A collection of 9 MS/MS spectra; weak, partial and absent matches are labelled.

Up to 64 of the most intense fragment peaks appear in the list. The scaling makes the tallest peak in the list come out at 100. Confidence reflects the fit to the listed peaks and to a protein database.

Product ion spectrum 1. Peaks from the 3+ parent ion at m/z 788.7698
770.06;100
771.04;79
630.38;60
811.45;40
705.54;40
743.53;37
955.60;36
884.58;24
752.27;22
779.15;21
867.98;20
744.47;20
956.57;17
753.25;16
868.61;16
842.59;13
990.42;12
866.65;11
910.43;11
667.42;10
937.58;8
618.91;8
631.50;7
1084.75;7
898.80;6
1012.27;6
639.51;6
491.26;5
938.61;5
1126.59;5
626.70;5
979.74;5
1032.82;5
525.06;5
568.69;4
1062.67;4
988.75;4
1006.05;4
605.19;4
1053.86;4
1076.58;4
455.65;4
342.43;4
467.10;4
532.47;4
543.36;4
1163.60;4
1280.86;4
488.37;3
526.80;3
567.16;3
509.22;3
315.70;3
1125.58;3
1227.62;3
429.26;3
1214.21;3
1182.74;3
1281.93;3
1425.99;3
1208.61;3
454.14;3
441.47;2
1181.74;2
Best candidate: PVPFTAASLAPEVQNVIPSGLTR
Match confidence: good
Modified residues: none
Peak identities:
770.06;100 <?>
771.04;79 <?>
630.38;60 <y6>
811.45;40 <b16++>
705.54;40 <y13++>
743.53;37 <y7>
955.60;36 <b10>
884.58;24 <b9>
752.27;22 <?>
779.15;21 <?>
867.98;20 <?>
744.47;20 <y7 iso1>
956.57;17 <y9>
753.25;16 <?>
868.61;16 <?>
842.59;13 <y8>
990.42;12 <?>
866.65;11 <b9-H2O>
910.43;11 <?>
667.42;10 <b7-NH3>
937.58;8 <b10-H2O>
618.91;8 <?>
631.50;7 <y6 iso1>
1084.75;7 <?>
898.80;6 <?>
1012.27;6 <?>
639.51;6 <?>
491.26;5 <?>
938.61;5 <?>
1126.59;5 <?>
626.70;5 <?>
979.74;5 <b20-H2O++>
1032.82;5 <?>
525.06;5 <?>
568.69;4 <?>
1062.67;4 <?>
988.75;4 <b20++>
1006.05;4 <?>
605.19;4 <?>
1053.86;4 <?>
1076.58;4 <?>
455.65;4 <?>
342.43;4 <?>
467.10;4 <?>
532.47;4 <?>
543.36;4 <?>
1163.60;4 <?>
1280.86;4 <b13>
488.37;3 <?>
526.80;3 <b11++>
567.16;3 <?>
509.22;3 <?>
315.70;3 <?>
1125.58;3 <?>
1227.62;3 <?>
429.26;3 <?>
1214.21;3 <?>
1182.74;3 <?>
1281.93;3 <b13 iso1>
1425.99;3 <?>
1208.61;3 <?>
454.14;3 <?>
441.47;2 <?>
1181.74;2 <b12>

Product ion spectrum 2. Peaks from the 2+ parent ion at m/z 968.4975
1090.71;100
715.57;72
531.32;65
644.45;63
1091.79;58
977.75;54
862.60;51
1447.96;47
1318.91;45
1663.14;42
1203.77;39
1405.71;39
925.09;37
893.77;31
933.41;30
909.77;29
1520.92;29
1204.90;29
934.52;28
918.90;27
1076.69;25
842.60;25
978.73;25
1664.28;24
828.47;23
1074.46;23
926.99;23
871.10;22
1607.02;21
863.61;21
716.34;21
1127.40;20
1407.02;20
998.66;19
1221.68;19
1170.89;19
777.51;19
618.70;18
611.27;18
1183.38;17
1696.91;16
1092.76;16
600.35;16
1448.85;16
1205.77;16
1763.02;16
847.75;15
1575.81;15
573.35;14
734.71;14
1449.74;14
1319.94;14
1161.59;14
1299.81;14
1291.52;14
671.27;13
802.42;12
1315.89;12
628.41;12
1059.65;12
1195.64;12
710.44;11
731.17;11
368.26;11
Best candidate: C[+71.0371]VGSAEDLIDFAISVLGR
Match confidence: fair
Peak identities:
1090.71;100 <y10>
715.57;72 <y7>
531.32;65 <y5>
644.45;63 <y6>
1091.79;58 <y10 iso1>
977.75;54 <y9>
862.60;51 <y8>
1447.96;47 <y13>
1318.91;45 <y12>
1663.14;42 <y16>
1203.77;39 <y11>
1405.71;39 <b13>
925.09;37 <?>
893.77;31 <?>
933.41;30 <?>
909.77;29 <?>
1520.92;29 <?>
1204.90;29 <y11 iso1>
934.52;28 <?>
918.90;27 <?>
1076.69;25 <?>
842.60;25 <?>
978.73;25 <y9 iso1>
1664.28;24 <y16 iso1>
828.47;23 <b8-H2O>
1074.46;23 <b10>
926.99;23 <?>
871.10;22 <?>
1607.02;21 <?>
863.61;21 <y8 iso1>
716.34;21 <?>
1127.40;20 <?>
1407.02;20 <?>
998.66;19 <?>
1221.68;19 <b11>
1170.89;19 <?>
777.51;19 <?>
618.70;18 <?>
611.27;18 <?>
1183.38;17 <?>
1696.91;16 <?>
1092.76;16 <?>
600.35;16 <b6-H2O>
1448.85;16 <y13 iso1>
1205.77;16 <?>
1763.02;16 <?>
847.75;15 <?>
1575.81;15 <?>
573.35;14 <?>
734.71;14 <?>
1449.74;14 <?>
1319.94;14 <y12 iso1>
1161.59;14 <?>
1299.81;14 <?>
1291.52;14 <?>
671.27;13 <?>
802.42;12 <?>
1315.89;12 <?>
628.41;12 <?>
1059.65;12 <?>
1195.64;12 <?>
710.44;11 <?>
731.17;11 <?>
368.26;11 <?>

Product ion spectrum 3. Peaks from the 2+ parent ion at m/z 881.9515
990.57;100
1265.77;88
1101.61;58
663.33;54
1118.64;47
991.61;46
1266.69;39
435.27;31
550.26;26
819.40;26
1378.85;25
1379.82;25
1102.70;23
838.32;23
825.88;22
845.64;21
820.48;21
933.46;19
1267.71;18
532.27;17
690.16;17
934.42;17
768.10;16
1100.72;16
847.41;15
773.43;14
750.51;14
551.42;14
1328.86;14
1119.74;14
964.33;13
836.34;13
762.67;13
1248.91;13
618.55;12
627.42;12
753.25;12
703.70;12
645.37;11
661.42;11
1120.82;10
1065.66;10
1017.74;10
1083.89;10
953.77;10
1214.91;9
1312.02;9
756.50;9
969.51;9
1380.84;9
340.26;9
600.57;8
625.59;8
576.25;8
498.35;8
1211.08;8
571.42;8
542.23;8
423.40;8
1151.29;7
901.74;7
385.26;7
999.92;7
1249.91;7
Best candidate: LN[+0.9840]GVLFQGNGVIDGSGSK
Match confidence: good
Modified residues: deamidation on N2
Peak identities:
990.57;100 <y11>
1265.77;88 <y13>
1101.61;58 <y12-NH3>
663.33;54 <y7>
1118.64;47 <y12>
991.61;46 <y11 iso1>
1266.69;39 <y13 iso1>
435.27;31 <y5>
550.26;26 <y6>
819.40;26 <y9>
1378.85;25 <y14>
1379.82;25 <y14 iso1>
1102.70;23 <y12-NH3 iso1>
838.32;23 <?>
825.88;22 <?>
845.64;21 <?>
820.48;21 <?>
933.46;19 <y10>
1267.71;18 <?>
532.27;17 <y6-H2O>
690.16;17 <y14++>
934.42;17 <?>
768.10;16 <y16++>
1100.72;16 <b11>
847.41;15 <?>
773.43;14 <b7>
750.51;14 <?>
551.42;14 <?>
1328.86;14 <b13>
1119.74;14 <y12 iso1>
964.33;13 <?>
836.34;13 <?>
762.67;13 <y8>
1248.91;13 <?>
618.55;12 <?>
627.42;12 <b6-H2O>
753.25;12 <?>
703.70;12 <?>
645.37;11 <b6>
661.42;11 <?>
1120.82;10 <?>
1065.66;10 <?>
1017.74;10 <?>
1083.89;10 <?>
953.77;10 <?>
1214.91;9 <?>
1312.02;9 <?>
756.50;9 <b7-NH3>
969.51;9 <?>
1380.84;9 <?>
340.26;9 <?>
600.57;8 <?>
625.59;8 <?>
576.25;8 <?>
498.35;8 <b5>
1211.08;8 <?>
571.42;8 <?>
542.23;8 <?>
423.40;8 <?>
1151.29;7 <?>
901.74;7 <?>
385.26;7 <b4>
999.92;7 <?>
1249.91;7 <?>

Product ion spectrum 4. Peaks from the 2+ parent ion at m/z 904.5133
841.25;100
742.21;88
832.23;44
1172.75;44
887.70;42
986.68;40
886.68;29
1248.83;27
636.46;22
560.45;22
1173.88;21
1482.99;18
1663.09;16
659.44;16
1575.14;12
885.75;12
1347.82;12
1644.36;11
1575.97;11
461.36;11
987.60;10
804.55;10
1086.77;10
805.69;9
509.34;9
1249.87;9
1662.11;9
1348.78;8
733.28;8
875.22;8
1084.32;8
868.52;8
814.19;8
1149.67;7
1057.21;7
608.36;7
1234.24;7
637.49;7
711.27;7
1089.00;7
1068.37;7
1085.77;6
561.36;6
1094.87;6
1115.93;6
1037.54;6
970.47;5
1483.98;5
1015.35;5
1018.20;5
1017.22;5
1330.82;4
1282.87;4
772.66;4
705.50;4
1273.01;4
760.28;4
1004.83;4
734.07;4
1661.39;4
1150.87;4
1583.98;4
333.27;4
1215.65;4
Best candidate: [+27.9949]-VPTPNVSVVDLVVQVSK
Match confidence: good
Modified residues: formylation on the N-terminus
Peak identities:
841.25;100 <y16++>
742.21;88 <y14++>
832.23;44 <y16-H2O++>
1172.75;44 <y11>
887.70;42 <y8>
986.68;40 <y9>
886.68;29 <?>
1248.83;27 <b12>
636.46;22 <b6>
560.45;22 <y5>
1173.88;21 <y11 iso1>
1482.99;18 <y14>
1663.09;16 <y16-H2O>
659.44;16 <y6>
1575.14;12 <b15>
885.75;12 <?>
1347.82;12 <b13>
1644.36;11 <?>
1575.97;11 <b15 iso1>
461.36;11 <y4>
987.60;10 <y9 iso1>
804.55;10 <b8-H2O>
1086.77;10 <?>
805.69;9 <?>
509.34;9 <a5>
1249.87;9 <b12 iso1>
1662.11;9 <b16>
1348.78;8 <b13 iso1>
733.28;8 <?>
875.22;8 <?>
1084.32;8 <?>
868.52;8 <?>
814.19;8 <?>
1149.67;7 <b11>
1057.21;7 <?>
608.36;7 <a6>
1234.24;7 <?>
637.49;7 <b6 iso1>
711.27;7 <?>
1089.00;7 <?>
1068.37;7 <?>
1085.77;6 <y10>
561.36;6 <y5 iso1>
1094.87;6 <?>
1115.93;6 <?>
1037.54;6 <?>
970.47;5 <?>
1483.98;5 <y14 iso1>
1015.35;5 <?>
1018.20;5 <?>
1017.22;5 <?>
1330.82;4 <b13-NH3>
1282.87;4 <?>
772.66;4 <y7>
705.50;4 <b7-H2O>
1273.01;4 <?>
760.28;4 <?>
1004.83;4 <?>
734.07;4 <?>
1661.39;4 <?>
1150.87;4 <?>
1583.98;4 <y15>
333.27;4 <y3>
1215.65;4 <?>

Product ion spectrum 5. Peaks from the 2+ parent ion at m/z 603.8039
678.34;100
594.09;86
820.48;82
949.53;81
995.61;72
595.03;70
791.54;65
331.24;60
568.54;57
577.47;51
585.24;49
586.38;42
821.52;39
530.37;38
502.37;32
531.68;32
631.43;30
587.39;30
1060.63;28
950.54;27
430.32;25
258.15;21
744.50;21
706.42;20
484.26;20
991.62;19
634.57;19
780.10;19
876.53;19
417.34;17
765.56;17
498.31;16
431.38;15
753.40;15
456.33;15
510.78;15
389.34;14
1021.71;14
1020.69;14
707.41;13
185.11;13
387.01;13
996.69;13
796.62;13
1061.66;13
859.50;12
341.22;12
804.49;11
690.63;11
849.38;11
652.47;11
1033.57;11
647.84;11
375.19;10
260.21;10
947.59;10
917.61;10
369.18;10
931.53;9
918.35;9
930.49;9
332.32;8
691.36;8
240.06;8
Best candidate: AN[+0.9840]AENEFVALK
Match confidence: firm
Modified residues: deamidation on N2
Peak identities:
678.34;100 <?>
594.09;86 <?>
820.48;82 <y7>
949.53;81 <y8>
995.61;72 <?>
595.03;70 <?>
791.54;65 <?>
331.24;60 <y3>
568.54;57 <y10++>
577.47;51 <y5>
585.24;49 <?>
586.38;42 <?>
821.52;39 <y7 iso1>
530.37;38 <?>
502.37;32 <?>
531.68;32 <?>
631.43;30 <?>
587.39;30 <?>
1060.63;28 <b10>
950.54;27 <y8 iso1>
430.32;25 <y4>
258.15;21 <b3>
744.50;21 <?>
706.42;20 <y6>
484.26;20 <b5-NH3>
991.62;19 <?>
634.57;19 <?>
780.10;19 <?>
876.53;19 <b8>
417.34;17 <?>
765.56;17 <?>
498.31;16 <?>
431.38;15 <?>
753.40;15 <?>
456.33;15 <?>
510.78;15 <y9++>
389.34;14 <?>
1021.71;14 <?>
1020.69;14 <y9>
707.41;13 <?>
185.11;13 <?>
387.01;13 <?>
996.69;13 <?>
796.62;13 <?>
1061.66;13 <b10 iso1>
859.50;12 <?>
341.22;12 <?>
804.49;11 <?>
690.63;11 <?>
849.38;11 <?>
652.47;11 <?>
1033.57;11 <?>
647.84;11 <?>
375.19;10 <?>
260.21;10 <y2>
947.59;10 <?>
917.61;10 <?>
369.18;10 <b4-H2O>
931.53;9 <y8-H2O>
918.35;9 <?>
930.49;9 <b9-NH3>
332.32;8 <?>
691.36;8 <?>
240.06;8 <b3-H2O>

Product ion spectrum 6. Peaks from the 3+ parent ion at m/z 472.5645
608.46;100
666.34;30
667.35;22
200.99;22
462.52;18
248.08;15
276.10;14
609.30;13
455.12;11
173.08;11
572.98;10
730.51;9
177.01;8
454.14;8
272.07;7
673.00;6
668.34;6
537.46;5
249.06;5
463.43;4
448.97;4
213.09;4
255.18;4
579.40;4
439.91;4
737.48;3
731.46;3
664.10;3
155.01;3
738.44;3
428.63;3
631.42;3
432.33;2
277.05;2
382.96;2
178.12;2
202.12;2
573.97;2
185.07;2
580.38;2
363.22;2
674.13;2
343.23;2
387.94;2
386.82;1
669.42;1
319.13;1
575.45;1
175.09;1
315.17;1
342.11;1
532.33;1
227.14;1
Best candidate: unidentified

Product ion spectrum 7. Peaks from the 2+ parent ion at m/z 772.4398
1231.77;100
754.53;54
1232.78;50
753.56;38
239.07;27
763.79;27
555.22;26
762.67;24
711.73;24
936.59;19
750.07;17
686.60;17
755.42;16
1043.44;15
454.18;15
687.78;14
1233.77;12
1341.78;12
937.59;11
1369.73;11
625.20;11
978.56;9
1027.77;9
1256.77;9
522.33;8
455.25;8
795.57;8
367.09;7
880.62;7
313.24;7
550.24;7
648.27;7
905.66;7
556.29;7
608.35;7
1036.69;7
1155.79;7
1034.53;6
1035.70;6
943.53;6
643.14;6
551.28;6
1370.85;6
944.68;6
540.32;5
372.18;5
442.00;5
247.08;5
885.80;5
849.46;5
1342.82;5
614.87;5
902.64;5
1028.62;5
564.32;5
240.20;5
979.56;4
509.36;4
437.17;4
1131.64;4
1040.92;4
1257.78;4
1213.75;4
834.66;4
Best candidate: [+57.0215]-VRPVVSQGFGATIR
Match confidence: tentative
Peak identities:
1231.77;100 <y12>
754.53;54 <?>
1232.78;50 <y12 iso1>
753.56;38 <?>
239.07;27 <?>
763.79;27 <precursor-H2O++>
555.22;26 <?>
762.67;24 <?>
711.73;24 <?>
936.59;19 <y9>
750.07;17 <?>
686.60;17 <?>
755.42;16 <?>
1043.44;15 <?>
454.18;15 <?>
687.78;14 <?>
1233.77;12 <?>
1341.78;12 <?>
937.59;11 <y9 iso1>
1369.73;11 <b13>
625.20;11 <?>
978.56;9 <?>
1027.77;9 <b9>
1256.77;9 <b12>
522.33;8 <?>
455.25;8 <?>
795.57;8 <a7>
367.09;7 <?>
880.62;7 <b8>
313.24;7 <b2>
550.24;7 <?>
648.27;7 <?>
905.66;7 <?>
556.29;7 <?>
608.35;7 <b5>
1036.69;7 <?>
1155.79;7 <b11>
1034.53;6 <?>
1035.70;6 <y10>
943.53;6 <?>
643.14;6 <?>
551.28;6 <?>
1370.85;6 <?>
944.68;6 <?>
540.32;5 <?>
372.18;5 <?>
442.00;5 <?>
247.08;5 <?>
885.80;5 <?>
849.46;5 <y8>
1342.82;5 <?>
614.87;5 <?>
902.64;5 <?>
1028.62;5 <b9 iso1>
564.32;5 <?>
240.20;5 <?>
979.56;4 <?>
509.36;4 <b4>
437.17;4 <?>
1131.64;4 <?>
1040.92;4 <?>
1257.78;4 <b12 iso1>
1213.75;4 <y12-H2O>
834.66;4 <?>

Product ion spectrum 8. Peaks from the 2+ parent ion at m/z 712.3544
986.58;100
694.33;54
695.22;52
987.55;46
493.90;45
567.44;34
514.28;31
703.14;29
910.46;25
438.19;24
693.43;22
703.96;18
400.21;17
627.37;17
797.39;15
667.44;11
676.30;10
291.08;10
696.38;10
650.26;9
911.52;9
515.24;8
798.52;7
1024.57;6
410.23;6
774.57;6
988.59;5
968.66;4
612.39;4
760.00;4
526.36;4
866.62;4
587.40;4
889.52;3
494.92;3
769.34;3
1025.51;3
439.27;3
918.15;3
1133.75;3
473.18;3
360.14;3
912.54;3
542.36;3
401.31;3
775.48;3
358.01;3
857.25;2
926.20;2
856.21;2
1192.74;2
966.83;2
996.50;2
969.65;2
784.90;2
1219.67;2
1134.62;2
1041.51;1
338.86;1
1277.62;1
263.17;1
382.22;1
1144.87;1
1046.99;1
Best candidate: [+27.9949]-VYFPDFINPAGR
Match confidence: fair
Lower-ranked matches: [+27.9949]-VYFPDFLNPAGR - speculative
Peak identities, assuming the first:
986.58;100 <y9>
694.33;54 <?>
695.22;52 <?>
987.55;46 <y9 iso1>
493.90;45 <y9++>
567.44;34 <y10++>
514.28;31 <y5>
703.14;29 <precursor-H2O++>
910.46;25 <b7>
438.19;24 <b3>
693.43;22 <?>
703.96;18 <?>
400.21;17 <y4>
627.37;17 <y6>
797.39;15 <b6>
667.44;11 <?>
676.30;10 <?>
291.08;10 <b2>
696.38;10 <?>
650.26;9 <b5>
911.52;9 <b7 iso1>
515.24;8 <y5 iso1>
798.52;7 <b6 iso1>
1024.57;6 <b8>
410.23;6 <a3>
774.57;6 <y7>
988.59;5 <?>
968.66;4 <?>
612.39;4 <?>
760.00;4 <?>
526.36;4 <?>
866.62;4 <?>
587.40;4 <?>
889.52;3 <y8>
494.92;3 <?>
769.34;3 <a6>
1025.51;3 <b8 iso1>
439.27;3 <b3 iso1>
918.15;3 <?>
1133.75;3 <?>
473.18;3 <?>
360.14;3 <?>
912.54;3 <?>
542.36;3 <?>
401.31;3 <y4 iso1>
775.48;3 <y7 iso1>
358.01;3 <?>
857.25;2 <?>
926.20;2 <?>
856.21;2 <?>
1192.74;2 <?>
966.83;2 <?>
996.50;2 <?>
969.65;2 <?>
784.90;2 <?>
1219.67;2 <?>
1134.62;2 <?>
1041.51;1 <?>
338.86;1 <?>
1277.62;1 <?>
263.17;1 <a2>
382.22;1 <y4-H2O>
1144.87;1 <?>
1046.99;1 <?>

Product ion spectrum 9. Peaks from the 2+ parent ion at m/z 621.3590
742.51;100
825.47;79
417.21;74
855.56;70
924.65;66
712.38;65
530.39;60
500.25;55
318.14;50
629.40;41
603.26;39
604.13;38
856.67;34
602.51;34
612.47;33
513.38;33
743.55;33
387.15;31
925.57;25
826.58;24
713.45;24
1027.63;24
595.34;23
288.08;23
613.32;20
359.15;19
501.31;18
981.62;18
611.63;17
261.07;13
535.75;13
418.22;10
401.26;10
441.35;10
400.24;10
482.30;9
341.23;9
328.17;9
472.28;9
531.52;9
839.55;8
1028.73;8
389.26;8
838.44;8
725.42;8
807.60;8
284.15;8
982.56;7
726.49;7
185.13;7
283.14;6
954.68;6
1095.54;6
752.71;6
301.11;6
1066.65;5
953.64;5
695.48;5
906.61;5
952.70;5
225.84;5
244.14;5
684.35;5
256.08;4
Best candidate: [+27.9949]-GSDVIIVLVGNK
Match confidence: fair
Lower-ranked matches: GS[+27.9949]DVIIVLVGNK - speculative
Peak identities, assuming the first:
742.51;100 <y7>
825.47;79 <b8>
417.21;74 <y4>
855.56;70 <y8>
924.65;66 <b9>
712.38;65 <b7>
530.39;60 <y5>
500.25;55 <b5>
318.14;50 <y3>
629.40;41 <y6>
603.26;39 <?>
604.13;38 <?>
856.67;34 <y8 iso1>
602.51;34 <?>
612.47;33 <precursor-H2O++>
513.38;33 <?>
743.55;33 <y7 iso1>
387.15;31 <b4>
925.57;25 <b9 iso1>
826.58;24 <b8 iso1>
713.45;24 <b7 iso1>
1027.63;24 <?>
595.34;23 <b6-H2O>
288.08;23 <b3>
613.32;20 <?>
359.15;19 <a4>
501.31;18 <b5 iso1>
981.62;18 <b10>
611.63;17 <?>
261.07;13 <y2>
535.75;13 <?>
418.22;10 <y4 iso1>
401.26;10 <?>
441.35;10 <?>
400.24;10 <y4-NH3>
482.30;9 <b5-H2O>
341.23;9 <?>
328.17;9 <?>
472.28;9 <a5>
531.52;9 <y5 iso1>
839.55;8 <?>
1028.73;8 <?>
389.26;8 <?>
838.44;8 <?>
725.42;8 <y7-NH3>
807.60;8 <b8-H2O>
284.15;8 <?>
982.56;7 <b10 iso1>
726.49;7 <?>
185.13;7 <?>
283.14;6 <?>
954.68;6 <y9>
1095.54;6 <b11>
752.71;6 <?>
301.11;6 <y3-NH3>
1066.65;5 <?>
953.64;5 <a10>
695.48;5 <?>
906.61;5 <b9-H2O>
952.70;5 <?>
225.84;5 <?>
244.14;5 <y2-NH3>
684.35;5 <a7>
256.08;4 <?>

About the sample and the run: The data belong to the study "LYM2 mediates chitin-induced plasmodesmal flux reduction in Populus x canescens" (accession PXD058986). Taxonomy: Populus tremula x Populus alba. Leaf extract chitin magnetic-bead pull-down, SDS-PAGE, excised gel region in-gel trypsin digest, C18 stage tip; nanoLC on Acclaim PepMap RSLC, Orbitrap Velos Pro, data-dependent top15 CID in ion trap (MaxQuant peak lists). For digestion, trypsin was used. Instrument | LTQ Orbitrap Velos. Fragments were measured at unit resolution, so match them within 0.5 m/z.